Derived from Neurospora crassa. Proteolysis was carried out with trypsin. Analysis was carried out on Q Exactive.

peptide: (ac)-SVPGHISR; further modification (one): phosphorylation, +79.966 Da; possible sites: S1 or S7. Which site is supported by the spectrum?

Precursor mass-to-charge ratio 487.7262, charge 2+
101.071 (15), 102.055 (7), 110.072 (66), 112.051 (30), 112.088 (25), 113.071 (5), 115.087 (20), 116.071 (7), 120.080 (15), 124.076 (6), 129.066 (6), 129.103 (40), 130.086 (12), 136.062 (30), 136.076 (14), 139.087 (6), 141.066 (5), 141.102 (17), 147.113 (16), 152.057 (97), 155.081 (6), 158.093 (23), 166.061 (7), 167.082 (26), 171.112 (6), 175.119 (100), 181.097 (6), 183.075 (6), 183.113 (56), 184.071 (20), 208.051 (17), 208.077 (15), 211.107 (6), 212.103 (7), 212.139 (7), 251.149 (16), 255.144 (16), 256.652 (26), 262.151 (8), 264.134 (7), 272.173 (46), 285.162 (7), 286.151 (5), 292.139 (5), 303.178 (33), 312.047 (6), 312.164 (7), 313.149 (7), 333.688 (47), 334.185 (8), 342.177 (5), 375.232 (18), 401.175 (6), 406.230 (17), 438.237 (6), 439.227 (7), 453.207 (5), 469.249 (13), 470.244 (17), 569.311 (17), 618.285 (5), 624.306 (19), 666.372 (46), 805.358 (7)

Supporting ion data: y_4++ at 256.652, y_6++ at 333.688 and y_6 at 666.372. Fit: S1, not S7. Modified at S1: (ac)-S(ph)VPGHISR.

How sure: 99%
Assigned peaks:
175.119  y_1
262.151  y_2
375.232  y_3
256.652  y_4++
569.311  y_5
285.162  y_5++
666.372  y_6
333.688  y_6++
158.093  y_1-NH3
211.107  b_2-H3PO4
292.139  internal PGH
110.072  H immonium
112.088  R-NH3 immonium